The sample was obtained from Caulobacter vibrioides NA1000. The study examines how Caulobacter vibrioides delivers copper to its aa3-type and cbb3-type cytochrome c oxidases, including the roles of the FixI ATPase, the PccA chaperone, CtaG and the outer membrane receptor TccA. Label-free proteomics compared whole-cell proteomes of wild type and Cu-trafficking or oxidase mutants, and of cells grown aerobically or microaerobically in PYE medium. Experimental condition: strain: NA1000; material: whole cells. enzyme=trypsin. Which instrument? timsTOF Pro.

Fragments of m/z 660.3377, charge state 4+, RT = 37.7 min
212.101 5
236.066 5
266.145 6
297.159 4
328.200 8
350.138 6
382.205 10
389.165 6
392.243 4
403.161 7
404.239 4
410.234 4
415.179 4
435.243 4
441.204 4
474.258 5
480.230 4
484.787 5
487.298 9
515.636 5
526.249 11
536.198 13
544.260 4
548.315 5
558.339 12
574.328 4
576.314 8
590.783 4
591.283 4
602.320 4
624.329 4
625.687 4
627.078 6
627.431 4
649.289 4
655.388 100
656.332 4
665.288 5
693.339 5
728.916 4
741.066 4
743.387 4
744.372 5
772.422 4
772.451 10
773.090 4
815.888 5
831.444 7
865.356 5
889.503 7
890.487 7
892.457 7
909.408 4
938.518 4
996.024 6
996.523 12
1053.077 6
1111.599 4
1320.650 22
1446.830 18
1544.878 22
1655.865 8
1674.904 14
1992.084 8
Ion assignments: {"655.388": "y7", "1446.830": "y14", "1674.904": "y16", "536.198": "b5", "558.339": "y6", "772.451": "y15^2+", "487.298": "y5", "328.200": "y7^2+", "576.314": "PHDLI internal", "403.161": "b4-18", "389.165": "SSVD internal", "865.356": "b8", "484.787": "y10^2+", "665.288": "b12^2+", "649.289": "b6", "392.243": "y8^2+", "625.687": "y18^3+", "773.090": "y22^3+"}
Top hit: M(ox)SSVDIDTVMPHDLINAKPAAAAVR, near certain
Modifications: oxidation on M1 | Precursor error: -1.4 ppm | Share of listed intensity explained: 46% | Cleavages seen: 14 of 24 | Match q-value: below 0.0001